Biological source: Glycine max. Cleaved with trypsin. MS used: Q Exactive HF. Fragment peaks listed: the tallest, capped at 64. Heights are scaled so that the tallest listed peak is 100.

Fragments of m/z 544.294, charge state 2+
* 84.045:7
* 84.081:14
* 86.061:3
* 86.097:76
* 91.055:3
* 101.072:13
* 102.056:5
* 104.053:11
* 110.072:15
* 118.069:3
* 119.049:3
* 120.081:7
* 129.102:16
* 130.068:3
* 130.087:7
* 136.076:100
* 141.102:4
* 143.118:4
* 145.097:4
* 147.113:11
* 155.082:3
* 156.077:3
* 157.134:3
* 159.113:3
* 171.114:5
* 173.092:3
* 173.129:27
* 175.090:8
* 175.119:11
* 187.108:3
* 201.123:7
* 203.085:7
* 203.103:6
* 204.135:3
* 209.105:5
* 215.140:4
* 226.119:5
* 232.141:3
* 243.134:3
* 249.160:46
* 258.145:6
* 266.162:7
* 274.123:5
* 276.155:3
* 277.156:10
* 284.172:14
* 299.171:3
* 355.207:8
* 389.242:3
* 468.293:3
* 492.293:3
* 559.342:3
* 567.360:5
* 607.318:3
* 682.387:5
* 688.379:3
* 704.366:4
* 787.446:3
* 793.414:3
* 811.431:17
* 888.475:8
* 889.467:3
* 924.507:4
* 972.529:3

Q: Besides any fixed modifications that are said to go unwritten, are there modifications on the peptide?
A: No modifications to list.

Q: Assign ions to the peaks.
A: 147.11 y1; 284.17 y2; 355.21 y3; 468.29 y4; 567.36 y5; 682.39 y6; 811.43 y7; 924.51 y8; 277.16 b2; 129.10 y1-H2O; 130.09 y1-NH3; 266.16 y2-H2O; 793.41 y7-H2O; 249.16 a2; 209.11 int(AH); 215.14 int(LE-CO); 243.13 int(LE); 84.05 imm. E-H2O; 84.08 imm. K-NH3; 86.10 imm. L/I; 102.06 imm. E; 110.07 imm. H; 136.08 imm. Y

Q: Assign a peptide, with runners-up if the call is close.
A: YLEDVLAHK 0.99

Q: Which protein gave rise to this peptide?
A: Uncharacterized protein (LOC100816536, I1KS12), residues 55 to 63; the same sequence is also encoded elsewhere (other genes: 5).

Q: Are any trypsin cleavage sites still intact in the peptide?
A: There are none.

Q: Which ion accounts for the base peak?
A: m/z: 136.076 | Ion: imm. Y | Description: the immonium ion of tyrosine